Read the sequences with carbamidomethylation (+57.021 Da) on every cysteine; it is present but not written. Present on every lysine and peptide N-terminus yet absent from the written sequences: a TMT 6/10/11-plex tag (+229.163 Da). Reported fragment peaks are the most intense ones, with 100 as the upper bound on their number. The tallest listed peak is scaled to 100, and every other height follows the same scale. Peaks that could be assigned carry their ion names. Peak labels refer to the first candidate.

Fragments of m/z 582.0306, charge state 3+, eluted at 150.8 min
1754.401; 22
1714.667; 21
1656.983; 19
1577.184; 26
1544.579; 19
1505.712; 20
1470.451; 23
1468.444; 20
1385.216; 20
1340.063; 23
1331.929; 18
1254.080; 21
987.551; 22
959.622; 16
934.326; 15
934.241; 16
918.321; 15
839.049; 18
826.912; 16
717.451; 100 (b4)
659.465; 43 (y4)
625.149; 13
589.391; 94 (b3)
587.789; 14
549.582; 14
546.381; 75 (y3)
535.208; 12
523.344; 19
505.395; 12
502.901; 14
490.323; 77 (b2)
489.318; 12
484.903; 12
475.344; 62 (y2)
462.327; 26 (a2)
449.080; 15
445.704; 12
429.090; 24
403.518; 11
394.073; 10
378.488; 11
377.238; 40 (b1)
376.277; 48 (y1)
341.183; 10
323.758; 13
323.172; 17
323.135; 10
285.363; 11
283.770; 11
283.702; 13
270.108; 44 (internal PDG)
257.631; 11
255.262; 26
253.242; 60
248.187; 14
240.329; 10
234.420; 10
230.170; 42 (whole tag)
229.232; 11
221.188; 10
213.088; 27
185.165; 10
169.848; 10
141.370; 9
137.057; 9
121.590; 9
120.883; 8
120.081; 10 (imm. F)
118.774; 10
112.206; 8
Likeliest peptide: FLVQPDGVLAVK - 0.99
Cleavages seen: 8 of 11 | Protein match: Cadherin-1 (A0A3Q2CGG9) | Location: 73-84 | Taxon: Cyprinodon variegatus | Stretches of unproven order: P5-V8

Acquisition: Source organism: Cyprinodon variegatus. The sample: run type: fraction series; material: liver; sex: male; TMT mix: 5 ethinyl estradiol 100 ng/L pools and 5 solvent control (DMSO) pools; time: 7 days exposure. Peptides were generated by digestion with trypsin. Recorded on LTQ Orbitrap Elite.